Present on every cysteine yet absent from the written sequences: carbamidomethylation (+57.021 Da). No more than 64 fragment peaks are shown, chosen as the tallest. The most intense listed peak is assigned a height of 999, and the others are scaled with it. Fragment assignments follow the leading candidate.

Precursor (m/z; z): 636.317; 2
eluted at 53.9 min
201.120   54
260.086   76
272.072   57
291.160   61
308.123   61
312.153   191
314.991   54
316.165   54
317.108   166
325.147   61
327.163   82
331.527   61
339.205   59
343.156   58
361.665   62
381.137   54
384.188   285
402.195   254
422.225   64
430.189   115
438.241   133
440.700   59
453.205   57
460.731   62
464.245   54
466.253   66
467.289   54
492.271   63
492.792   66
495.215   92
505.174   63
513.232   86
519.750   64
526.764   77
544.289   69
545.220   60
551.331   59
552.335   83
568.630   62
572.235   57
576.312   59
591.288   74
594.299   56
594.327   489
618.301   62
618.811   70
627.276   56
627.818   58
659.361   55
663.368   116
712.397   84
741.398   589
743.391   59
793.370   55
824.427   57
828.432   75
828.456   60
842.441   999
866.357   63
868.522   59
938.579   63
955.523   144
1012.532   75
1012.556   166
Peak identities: 438.241 y4; 594.327 y6 +GV; 741.398 y7 +F; 842.441 y8 +T; 955.523 y9 +I; 1012.556 y10 +G; 260.086 b3 +SGD; 317.108 b4 +G; 430.189 b5 +I; 576.312 y6-H2O; 824.427 y8-H2O; 513.232 b6-H2O
Candidates:
1. SGDGITFGVFGSK, probability 0.99
PTMs: none; Chemical formula: C57H86N14O19; Calculated mass: 1270.6194 Da; Source protein: Nibrin (NBN, O60934); Organism: Homo sapiens; Stretches of unproven order: S1-D3, G8-V9, F10-K13

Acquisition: The sample was obtained from Homo sapiens. Experimental condition: strain: FreeStyle 293-F; material: cells; treatment: biotinylated GCGR antagonist; dose: 1 µM; time: 10 min. Protein cleavage by trypsin.